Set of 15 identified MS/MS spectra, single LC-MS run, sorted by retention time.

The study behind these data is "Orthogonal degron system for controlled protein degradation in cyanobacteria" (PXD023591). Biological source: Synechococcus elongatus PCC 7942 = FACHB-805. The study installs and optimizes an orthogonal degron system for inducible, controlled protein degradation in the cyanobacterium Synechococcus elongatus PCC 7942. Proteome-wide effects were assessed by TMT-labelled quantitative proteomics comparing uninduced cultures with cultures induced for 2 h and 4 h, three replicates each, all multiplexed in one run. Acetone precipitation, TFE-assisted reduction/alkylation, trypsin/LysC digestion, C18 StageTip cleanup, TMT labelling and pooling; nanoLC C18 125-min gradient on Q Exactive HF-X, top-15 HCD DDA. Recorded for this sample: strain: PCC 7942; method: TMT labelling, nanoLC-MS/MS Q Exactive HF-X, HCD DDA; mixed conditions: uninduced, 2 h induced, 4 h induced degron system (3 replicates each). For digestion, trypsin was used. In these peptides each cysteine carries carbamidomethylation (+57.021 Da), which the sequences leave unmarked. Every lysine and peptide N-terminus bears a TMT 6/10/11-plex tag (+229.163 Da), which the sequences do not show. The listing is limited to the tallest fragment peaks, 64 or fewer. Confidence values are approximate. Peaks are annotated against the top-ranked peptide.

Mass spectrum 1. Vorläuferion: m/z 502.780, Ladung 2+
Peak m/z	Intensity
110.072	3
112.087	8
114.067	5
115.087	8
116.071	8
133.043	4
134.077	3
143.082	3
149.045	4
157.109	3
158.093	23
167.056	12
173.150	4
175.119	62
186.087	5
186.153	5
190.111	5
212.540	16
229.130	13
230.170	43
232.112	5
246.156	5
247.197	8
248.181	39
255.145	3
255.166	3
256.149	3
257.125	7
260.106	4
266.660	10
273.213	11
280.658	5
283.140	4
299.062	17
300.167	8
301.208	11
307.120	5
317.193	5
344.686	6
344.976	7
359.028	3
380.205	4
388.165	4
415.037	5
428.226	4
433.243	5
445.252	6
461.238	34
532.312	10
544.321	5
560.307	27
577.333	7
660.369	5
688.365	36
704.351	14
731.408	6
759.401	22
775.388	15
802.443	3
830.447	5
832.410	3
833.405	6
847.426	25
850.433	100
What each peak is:
- y1 +R, 175.119
- y2 +A, 246.156
- y3 +A, 317.193
- y4 +Q, 445.252
- y5 +V, 544.321
- y6 +C, 704.351
- b1 +A, 301.208
- b2 +C, 461.238
- b3 +V, 560.307
- b4 +Q, 688.365
- b5 +A, 759.401
- b6 +A, 830.447
- y1-18, 157.109
- y1-17, 158.093
- y2-17, 229.130
- y3-17, 300.167
- y4-17, 428.226
- a1, 273.213
- a2, 433.243
- a3, 532.312
- a4, 660.369
- a5, 731.408
- a6, 802.443
- internal-AA-28, 115.087
- internal-AA, 143.082
- internal-CV-28, 232.112
- internal-CV, 260.106
- internal-CVQ, 388.165
- immonium R-17, 112.087
- immonium C(cam), 133.043
- intact tag, 230.170
Likeliest peptide: ACVQAAR 99%

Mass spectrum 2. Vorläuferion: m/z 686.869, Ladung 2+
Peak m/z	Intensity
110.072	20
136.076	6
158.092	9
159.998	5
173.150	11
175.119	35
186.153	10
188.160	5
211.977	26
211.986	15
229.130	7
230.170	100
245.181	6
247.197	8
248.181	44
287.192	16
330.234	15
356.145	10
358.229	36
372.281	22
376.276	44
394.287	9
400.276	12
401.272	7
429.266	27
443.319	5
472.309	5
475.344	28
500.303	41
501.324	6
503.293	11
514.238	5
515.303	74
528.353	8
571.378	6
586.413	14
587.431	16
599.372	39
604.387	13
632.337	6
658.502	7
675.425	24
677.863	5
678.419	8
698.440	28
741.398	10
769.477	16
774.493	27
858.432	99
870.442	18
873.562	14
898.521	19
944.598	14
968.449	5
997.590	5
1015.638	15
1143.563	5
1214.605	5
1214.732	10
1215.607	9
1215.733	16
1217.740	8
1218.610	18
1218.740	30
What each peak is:
- y1 +R, 175.119
- y5, 503.293
- y6 +E, 632.337
- y8 +PE, 858.432
- b1 +G, 287.192
- b2 +I, 400.276
- b3 +D, 515.303
- b5 +PE, 741.398
- b6 +E, 870.442
- y1-17, 158.092
- y2-17, 229.130
- a2, 372.281
- parent-18(2+), 677.863
- internal-PEE, 356.145
- intact tag, 230.170
Likeliest peptide: GIDPEEVSAAR 99%

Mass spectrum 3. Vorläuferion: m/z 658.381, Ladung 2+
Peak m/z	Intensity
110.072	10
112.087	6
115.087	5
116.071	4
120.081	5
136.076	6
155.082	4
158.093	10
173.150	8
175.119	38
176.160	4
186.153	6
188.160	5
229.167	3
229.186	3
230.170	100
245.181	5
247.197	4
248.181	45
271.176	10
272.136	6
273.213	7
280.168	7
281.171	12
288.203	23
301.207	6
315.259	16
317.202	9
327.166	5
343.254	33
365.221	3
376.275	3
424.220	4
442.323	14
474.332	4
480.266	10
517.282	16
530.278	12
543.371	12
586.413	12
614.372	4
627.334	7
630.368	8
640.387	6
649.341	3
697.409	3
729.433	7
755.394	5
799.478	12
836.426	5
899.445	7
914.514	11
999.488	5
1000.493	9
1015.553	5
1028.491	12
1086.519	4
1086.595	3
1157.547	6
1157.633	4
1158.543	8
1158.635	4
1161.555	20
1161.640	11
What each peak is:
- y1 +R, 175.119
- y8, 799.478
- y10 +TD, 1015.553
- b1 +A, 301.207
- b3 +TD, 517.282
- b4 +L, 630.368
- b5 +V, 729.433
- b8 +AGG, 914.514
- y1-17, 158.093
- y2-17, 272.136
- a1, 273.213
- immonium R-17, 112.087
- intact tag, 230.170
Likeliest peptide: ATDLVAGGINR 99%
Probably mixed in: SYFQSGELR, charge 2, m/z 658.34; its peaks: y2 288.203, b2 480.266, b3 627.334, b4 755.394, y7 836.426, b6 899.445, y8 999.488, b7 1028.491

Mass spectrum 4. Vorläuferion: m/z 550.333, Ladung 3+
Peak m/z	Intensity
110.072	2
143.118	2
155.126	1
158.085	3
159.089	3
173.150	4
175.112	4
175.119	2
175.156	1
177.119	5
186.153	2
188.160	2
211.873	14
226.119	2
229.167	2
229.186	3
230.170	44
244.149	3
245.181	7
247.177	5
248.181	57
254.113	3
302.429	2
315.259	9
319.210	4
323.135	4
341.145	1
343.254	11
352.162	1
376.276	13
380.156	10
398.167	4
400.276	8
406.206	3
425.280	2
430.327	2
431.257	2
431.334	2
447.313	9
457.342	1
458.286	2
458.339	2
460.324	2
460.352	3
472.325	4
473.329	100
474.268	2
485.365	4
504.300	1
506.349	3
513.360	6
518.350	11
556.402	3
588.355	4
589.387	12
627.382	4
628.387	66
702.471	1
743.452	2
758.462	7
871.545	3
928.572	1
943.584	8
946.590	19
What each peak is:
- y1 +K, 376.276
- y2 +A, 447.313
- y3 +A, 518.350
- y4 +A, 589.387
- y5 +L, 702.471
- b7(2+), 474.268
- intact tag, 230.170
Likeliest peptide: FRQAASGLAAAK 90%

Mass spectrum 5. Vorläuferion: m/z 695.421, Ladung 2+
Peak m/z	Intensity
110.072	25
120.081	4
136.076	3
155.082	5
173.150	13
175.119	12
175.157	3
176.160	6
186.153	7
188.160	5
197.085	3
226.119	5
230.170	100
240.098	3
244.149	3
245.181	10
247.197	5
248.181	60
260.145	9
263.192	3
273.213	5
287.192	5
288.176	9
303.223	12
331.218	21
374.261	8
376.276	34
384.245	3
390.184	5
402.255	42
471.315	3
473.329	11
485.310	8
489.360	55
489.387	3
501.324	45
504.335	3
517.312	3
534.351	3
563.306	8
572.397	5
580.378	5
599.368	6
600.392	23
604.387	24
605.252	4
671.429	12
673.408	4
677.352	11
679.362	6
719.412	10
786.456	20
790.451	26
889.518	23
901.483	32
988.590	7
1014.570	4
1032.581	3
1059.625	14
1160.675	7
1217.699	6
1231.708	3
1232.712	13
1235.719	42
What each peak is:
- y1 +K, 376.276
- y2 +L, 489.360
- y3 +D, 604.387
- y4 +D, 719.412
- y5 +A, 790.451
- y6 +V, 889.518
- y7 +V, 988.590
- y8 +A, 1059.625
- b1 +T, 331.218
- b2 +A, 402.255
- b3 +V, 501.324
- b4 +V, 600.392
- b5 +A, 671.429
- b6 +D, 786.456
- b7 +D, 901.483
- b8 +L, 1014.570
- b2-18, 384.245
- a1, 303.223
- a2, 374.261
- a3, 473.329
- a4, 572.397
- intact tag, 230.170
Likeliest peptide: TAVVADDLK 99%

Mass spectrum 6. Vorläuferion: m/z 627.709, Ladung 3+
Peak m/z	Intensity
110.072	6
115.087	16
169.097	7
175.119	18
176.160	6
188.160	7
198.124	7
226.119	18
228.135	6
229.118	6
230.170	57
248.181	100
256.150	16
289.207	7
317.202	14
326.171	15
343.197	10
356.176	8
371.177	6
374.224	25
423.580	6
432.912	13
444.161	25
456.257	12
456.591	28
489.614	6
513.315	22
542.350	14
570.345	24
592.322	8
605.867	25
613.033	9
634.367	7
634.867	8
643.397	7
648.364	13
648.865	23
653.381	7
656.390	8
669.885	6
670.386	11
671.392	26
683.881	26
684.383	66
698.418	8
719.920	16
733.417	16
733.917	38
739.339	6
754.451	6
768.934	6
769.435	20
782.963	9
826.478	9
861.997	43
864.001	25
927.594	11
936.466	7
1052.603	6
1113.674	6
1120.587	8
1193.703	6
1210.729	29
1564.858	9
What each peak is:
- y1 +R, 175.119
- y5, 513.315
- y7 +GK, 927.594
- y8 +W, 1113.674
- y9 +P, 1210.729
- y9(2+), 605.867
- y10(2+) +T, 656.390
- y12(2+) +PV, 754.451
- y13(2+) +G, 782.963
- b1 +S, 317.202
- b2 +G, 374.224
- b4 +PV, 570.345
- b5 +T, 671.392
- y9-17, 1193.703
- b5-18, 653.381
- a1, 289.207
- a4, 542.350
- a5, 643.397
- internal-PWGK, 698.418
- intact tag, 230.170
Likeliest peptide: SGPVTPWGKPALGR 99%

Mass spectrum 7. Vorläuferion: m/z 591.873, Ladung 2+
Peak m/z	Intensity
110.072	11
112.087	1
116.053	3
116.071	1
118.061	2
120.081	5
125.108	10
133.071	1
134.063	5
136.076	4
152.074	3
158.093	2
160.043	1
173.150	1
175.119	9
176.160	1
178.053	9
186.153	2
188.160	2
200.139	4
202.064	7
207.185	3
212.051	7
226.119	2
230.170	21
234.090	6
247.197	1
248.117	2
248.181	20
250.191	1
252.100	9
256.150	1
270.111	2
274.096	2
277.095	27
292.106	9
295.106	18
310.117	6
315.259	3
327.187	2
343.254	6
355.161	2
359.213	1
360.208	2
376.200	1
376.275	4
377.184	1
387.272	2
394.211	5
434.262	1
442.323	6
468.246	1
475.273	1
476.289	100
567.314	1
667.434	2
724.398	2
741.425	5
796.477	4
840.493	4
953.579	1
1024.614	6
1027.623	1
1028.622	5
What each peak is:
- y1 +R, 175.119
- y3 +LV, 387.272
- y6 +PQE, 741.425
- y7 +V, 840.493
- b1 +I, 343.254
- b2 +V, 442.323
- b4 +PQ, 667.434
- b5 +E, 796.477
- y1-17, 158.093
- y6-17, 724.398
- a1, 315.259
- immonium R-17, 112.087
- intact tag, 230.170
Likeliest peptide: IVPQELVR 90%

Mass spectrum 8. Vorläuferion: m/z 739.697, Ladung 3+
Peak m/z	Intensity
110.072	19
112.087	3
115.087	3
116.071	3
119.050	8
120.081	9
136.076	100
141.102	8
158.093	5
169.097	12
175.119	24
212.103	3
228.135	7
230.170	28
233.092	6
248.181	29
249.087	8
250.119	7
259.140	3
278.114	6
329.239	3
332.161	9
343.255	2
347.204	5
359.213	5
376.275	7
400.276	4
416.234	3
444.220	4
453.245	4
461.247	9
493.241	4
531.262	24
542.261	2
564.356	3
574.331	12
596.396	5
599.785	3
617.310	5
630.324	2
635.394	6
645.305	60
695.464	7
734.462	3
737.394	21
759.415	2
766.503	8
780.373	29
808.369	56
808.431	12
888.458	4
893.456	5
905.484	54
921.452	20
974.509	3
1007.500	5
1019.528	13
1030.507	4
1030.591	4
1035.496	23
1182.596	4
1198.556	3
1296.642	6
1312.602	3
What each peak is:
- y1 +R, 175.119
- y3 +AT, 347.204
- y4 +N, 461.247
- y5 +L, 574.331
- y6 +Y, 737.394
- y7 +A, 808.431
- y8 +P, 905.484
- y8(2+), 453.245
- y9 +N, 1019.528
- y10 +Y, 1182.596
- y11 +N, 1296.642
- b1 +E, 359.213
- b2 +G, 416.234
- b3 +D, 531.262
- b4 +N, 645.305
- b5 +Y, 808.369
- b6 +L, 921.452
- b7 +N, 1035.496
- b8 +Y, 1198.556
- b9 +N, 1312.602
- y1-17, 158.093
- y2-17, 259.140
- y4-17, 444.220
- y8-17, 888.458
- a4, 617.310
- a5, 780.373
- a6, 893.456
- a7, 1007.500
- internal-PA-28, 141.102
- internal-PA, 169.097
- internal-NP, 212.103
- internal-LN, 228.135
- internal-NY-28, 250.119
- internal-NY, 278.114
- internal-PAY, 332.161
- internal-PAYLNA, 630.324
- immonium R-17, 112.087
- immonium Y, 136.076
- intact tag, 230.170
Likeliest peptide: EGDNYLNYNPAYLNATR 99%

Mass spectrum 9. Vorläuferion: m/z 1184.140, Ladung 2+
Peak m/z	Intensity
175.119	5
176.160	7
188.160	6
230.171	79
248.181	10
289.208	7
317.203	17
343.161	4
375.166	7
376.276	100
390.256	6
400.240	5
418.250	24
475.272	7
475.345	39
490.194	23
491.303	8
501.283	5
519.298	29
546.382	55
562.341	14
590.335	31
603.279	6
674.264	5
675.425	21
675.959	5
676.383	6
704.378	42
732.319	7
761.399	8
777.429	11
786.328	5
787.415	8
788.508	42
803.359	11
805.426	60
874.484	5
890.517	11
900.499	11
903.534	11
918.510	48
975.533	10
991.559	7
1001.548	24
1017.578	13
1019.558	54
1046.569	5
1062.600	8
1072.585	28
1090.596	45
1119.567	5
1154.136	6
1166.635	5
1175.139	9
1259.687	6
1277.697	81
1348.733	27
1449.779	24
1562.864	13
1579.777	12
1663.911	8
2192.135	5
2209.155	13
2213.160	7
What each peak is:
- y1 +K, 376.276
- y2 +V, 475.345
- y3 +A, 546.382
- y4 +E, 675.425
- y5 +L, 788.508
- y6 +D, 903.534
- y7 +N, 1017.578
- y9 +PY, 1277.697
- y10 +A, 1348.733
- y11 +T, 1449.779
- y12 +L, 1562.864
- y13 +T, 1663.911
- b1 +S, 317.203
- b2 +T, 418.250
- b3 +T, 519.298
- b4 +A, 590.335
- b5 +N, 704.378
- b6 +T, 805.426
- b7 +L, 918.510
- b8 +T, 1019.558
- b9 +A, 1090.596
- b13, 1579.777
- y9-18, 1259.687
- b2-18, 400.240
- b3-18, 501.283
- b6-18, 787.415
- b7-18, 900.499
- b8-18, 1001.548
- b9-18, 1072.585
- a1, 289.208
- a2, 390.256
- a3, 491.303
- a4, 562.341
- a5, 676.383
- a6, 777.429
- a7, 890.517
- a8, 991.559
- a9, 1062.600
- parent-18(2+), 1175.139
- internal-NDL, 343.161
- internal-PYN, 375.166
- internal-PYND, 490.194
- internal-PYNDL, 603.279
- internal-PYNDLE, 732.319
- intact tag, 230.171
Likeliest peptide: STTANTLTAPYNDLEAVK 99%

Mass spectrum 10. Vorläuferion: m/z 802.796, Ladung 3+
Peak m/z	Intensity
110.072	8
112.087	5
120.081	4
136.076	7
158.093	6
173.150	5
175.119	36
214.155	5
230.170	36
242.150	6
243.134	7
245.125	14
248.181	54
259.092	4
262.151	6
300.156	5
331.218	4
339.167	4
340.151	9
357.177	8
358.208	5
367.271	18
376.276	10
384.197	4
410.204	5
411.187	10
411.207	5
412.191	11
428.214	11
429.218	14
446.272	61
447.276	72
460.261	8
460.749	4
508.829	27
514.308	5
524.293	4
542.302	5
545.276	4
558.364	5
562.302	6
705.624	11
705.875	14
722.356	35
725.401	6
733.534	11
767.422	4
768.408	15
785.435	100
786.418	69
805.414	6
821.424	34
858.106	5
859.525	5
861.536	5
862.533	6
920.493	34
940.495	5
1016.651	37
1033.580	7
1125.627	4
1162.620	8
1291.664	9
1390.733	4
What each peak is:
- y1 +K, 376.276
- y2 +K, 733.534
- y2(2+), 367.271
- y5 +PAD, 1016.651
- y5(2+), 508.829
- y6(2+) +V, 558.364
- b1 +T, 331.218
- b2 +E, 460.261
- b4 +FD, 722.356
- b5 +V, 821.424
- b6 +V, 920.493
- b7 +L, 1033.580
- b8 +E, 1162.620
- b9 +E, 1291.664
- b10 +V, 1390.733
- immonium F, 120.081
- intact tag, 230.170
Likeliest peptide: TEFDVVLEEVPADKK 99%

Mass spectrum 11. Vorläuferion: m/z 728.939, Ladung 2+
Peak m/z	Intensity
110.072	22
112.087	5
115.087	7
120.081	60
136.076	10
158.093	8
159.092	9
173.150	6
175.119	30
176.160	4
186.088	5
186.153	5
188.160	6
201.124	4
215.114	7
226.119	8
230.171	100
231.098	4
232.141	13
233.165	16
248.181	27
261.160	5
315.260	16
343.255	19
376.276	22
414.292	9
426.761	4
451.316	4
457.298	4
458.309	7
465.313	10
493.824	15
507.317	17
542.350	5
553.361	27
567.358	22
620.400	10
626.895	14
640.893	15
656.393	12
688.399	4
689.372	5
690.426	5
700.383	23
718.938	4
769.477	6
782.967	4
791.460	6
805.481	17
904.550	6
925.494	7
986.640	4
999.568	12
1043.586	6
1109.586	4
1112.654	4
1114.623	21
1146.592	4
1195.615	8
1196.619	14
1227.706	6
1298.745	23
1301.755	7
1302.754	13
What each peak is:
- y1 +R, 175.119
- y2 +G, 232.141
- y4 +LI, 458.309
- y6 +TE, 688.399
- y9 +QNI, 1043.586
- y10 +A, 1114.623
- b1 +I, 343.255
- b2 +A, 414.292
- b3 +Q, 542.350
- b4 +N, 656.393
- b5 +I, 769.477
- b7 +TE, 999.568
- b8 +L, 1112.654
- y1-17, 158.093
- y2-17, 215.114
- a1, 315.260
- immonium R-17, 112.087
- intact tag, 230.171
Likeliest peptide: IAQNITELIGR 99%
Probably mixed in: TKLQGFFVGQLMK, charge 3, m/z 728.78; its peaks: y1 376.276, y2 507.317, y3 620.400, y5 805.481, y6 904.550, b5 986.640

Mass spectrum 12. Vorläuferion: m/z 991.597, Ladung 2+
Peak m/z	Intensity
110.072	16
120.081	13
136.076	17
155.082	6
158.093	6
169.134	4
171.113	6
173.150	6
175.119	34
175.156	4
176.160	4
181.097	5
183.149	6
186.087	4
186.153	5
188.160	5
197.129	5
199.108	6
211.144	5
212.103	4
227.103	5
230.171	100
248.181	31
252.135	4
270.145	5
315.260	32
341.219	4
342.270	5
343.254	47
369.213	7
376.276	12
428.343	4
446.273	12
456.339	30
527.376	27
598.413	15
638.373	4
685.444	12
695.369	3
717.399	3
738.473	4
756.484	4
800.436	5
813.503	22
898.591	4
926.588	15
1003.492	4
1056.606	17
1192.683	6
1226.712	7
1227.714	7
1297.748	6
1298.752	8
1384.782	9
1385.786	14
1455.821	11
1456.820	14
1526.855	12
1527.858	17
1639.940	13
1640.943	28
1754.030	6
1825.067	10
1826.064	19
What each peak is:
- y1 +R, 175.119
- y4 +SAL, 446.273
- y10, 1056.606
- y12 +GL, 1226.712
- y13 +A, 1297.748
- y14 +S, 1384.782
- y15 +A, 1455.821
- y16 +A, 1526.855
- y17 +L, 1639.940
- b1 +I, 343.254
- b2 +L, 456.339
- b3 +A, 527.376
- b4 +A, 598.413
- b5 +S, 685.444
- b6 +A, 756.484
- b7 +G, 813.503
- b8 +L, 926.588
- y1-17, 158.093
- b6-18, 738.473
- a1, 315.260
- a2, 428.343
- a8, 898.591
- internal-GL, 171.113
- internal-PT-18, 181.097
- internal-LP-28, 183.149
- internal-PT, 199.108
- internal-LP, 211.144
- internal-PTA-18, 252.135
- internal-PTA, 270.145
- internal-GLPT, 369.213
- intact tag, 230.171
- y12+i, 1227.714
- y13+i, 1298.752
- y14+i, 1385.786
- y15+i, 1456.820
- y16+i, 1527.858
Likeliest peptide: ILAASAGLPTAVLESALR 99%

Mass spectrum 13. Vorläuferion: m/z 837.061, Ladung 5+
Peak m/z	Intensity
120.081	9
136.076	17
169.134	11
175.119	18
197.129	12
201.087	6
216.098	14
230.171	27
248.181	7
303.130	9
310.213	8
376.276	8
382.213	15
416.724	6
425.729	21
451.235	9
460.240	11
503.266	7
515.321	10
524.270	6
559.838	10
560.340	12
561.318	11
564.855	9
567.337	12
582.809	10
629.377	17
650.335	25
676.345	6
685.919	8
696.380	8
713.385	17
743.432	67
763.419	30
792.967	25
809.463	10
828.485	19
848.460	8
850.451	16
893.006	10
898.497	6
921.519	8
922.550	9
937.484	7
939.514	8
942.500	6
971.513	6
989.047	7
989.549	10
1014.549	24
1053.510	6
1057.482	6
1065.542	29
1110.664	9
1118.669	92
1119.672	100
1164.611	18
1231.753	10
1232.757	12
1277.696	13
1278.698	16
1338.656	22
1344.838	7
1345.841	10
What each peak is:
- y1 +R, 175.119
- y4 +IIC, 561.318
- y5 +D, 676.345
- y8 +SYM, 1057.482
- y11 +PAL, 1338.656
- y12(2+) +K, 848.460
- y14(2+) +M[Oxidation]V, 971.513
- b5(2+), 515.321
- b6(2+) +V, 564.855
- b7(2+) +E, 629.377
- b8(2+) +L, 685.919
- b9(2+) +D, 743.432
- b10(2+) +V, 792.967
- b11(2+) +A, 828.485
- b12(2+) +E, 893.006
- b13(2+) +G, 921.519
- b15(2+) +AD, 1014.549
- y14-64(2+), 939.514
- immonium Y, 136.076
- intact tag, 230.171
Likeliest peptide: EALKEVELDVAEGADIVM[Oxidation]VKPALSYMDIICR 99%
Probably mixed in: SGEFLSSQVLIPVLIEHLAAR, charge 3, m/z 836.82; its peaks: b3 503.266, y5 567.337, b4 650.335, y6 696.380, b5 763.419, y7 809.463, b6 850.451, y8 922.550, b7 937.484, b8 1065.542, y10 1118.669, b9 1164.611, y11 1231.753, b10 1277.696, y12 1344.838

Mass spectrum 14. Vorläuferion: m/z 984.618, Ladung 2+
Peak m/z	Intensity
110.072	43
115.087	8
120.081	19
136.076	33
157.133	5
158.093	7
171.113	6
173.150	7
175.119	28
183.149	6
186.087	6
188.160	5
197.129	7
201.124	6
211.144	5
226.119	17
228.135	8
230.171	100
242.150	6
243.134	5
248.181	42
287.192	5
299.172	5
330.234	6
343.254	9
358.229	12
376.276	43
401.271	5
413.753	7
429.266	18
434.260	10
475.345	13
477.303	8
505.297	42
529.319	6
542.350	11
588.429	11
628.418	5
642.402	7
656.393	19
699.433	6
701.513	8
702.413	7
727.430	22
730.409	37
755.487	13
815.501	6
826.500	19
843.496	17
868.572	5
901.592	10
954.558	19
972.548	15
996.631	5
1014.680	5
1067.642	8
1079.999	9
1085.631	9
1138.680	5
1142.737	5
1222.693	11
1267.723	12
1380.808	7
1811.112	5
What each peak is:
- y1 +K, 376.276
- y2 +V, 475.345
- y3 +L, 588.429
- y4 +L, 701.513
- y6 +AE, 901.592
- y7 +I, 1014.680
- y8 +Q, 1142.737
- b1 +G, 287.192
- b2 +A, 358.229
- b3 +A, 429.266
- b4 +L, 542.350
- b5 +N, 656.393
- b6 +A, 727.430
- b7 +V, 826.500
- b8 +Q, 954.558
- b9 +I, 1067.642
- b10 +A, 1138.680
- b11 +E, 1267.723
- b12 +L, 1380.808
- a2, 330.234
- a3, 401.271
- a6, 699.433
- internal-ALN, 299.172
- intact tag, 230.171
Likeliest peptide: GAALNAVQIAELLVK 99%

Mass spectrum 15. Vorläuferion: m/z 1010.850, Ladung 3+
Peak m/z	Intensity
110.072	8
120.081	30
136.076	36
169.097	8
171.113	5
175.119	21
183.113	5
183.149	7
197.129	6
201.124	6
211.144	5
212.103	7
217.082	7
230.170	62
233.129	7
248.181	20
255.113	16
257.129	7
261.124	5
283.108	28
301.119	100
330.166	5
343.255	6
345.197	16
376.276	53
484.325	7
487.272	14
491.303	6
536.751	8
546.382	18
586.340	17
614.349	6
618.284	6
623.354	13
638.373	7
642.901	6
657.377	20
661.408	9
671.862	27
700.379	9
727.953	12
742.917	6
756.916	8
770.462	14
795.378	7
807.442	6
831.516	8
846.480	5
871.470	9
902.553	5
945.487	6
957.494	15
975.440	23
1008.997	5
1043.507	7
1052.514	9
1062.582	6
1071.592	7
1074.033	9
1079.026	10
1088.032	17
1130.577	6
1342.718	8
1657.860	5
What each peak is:
- y1 +K, 376.276
- y3 +GI, 546.382
- y4 +D, 661.408
- y6 +GI, 831.516
- y7 +A, 902.553
- y8 +C, 1062.582
- b7, 975.440
- immonium F, 120.081
- immonium Y, 136.076
- intact tag, 230.170
Likeliest peptide: CPDATSNPYLAFAAM[Oxidation]LCAGIDGIK 90%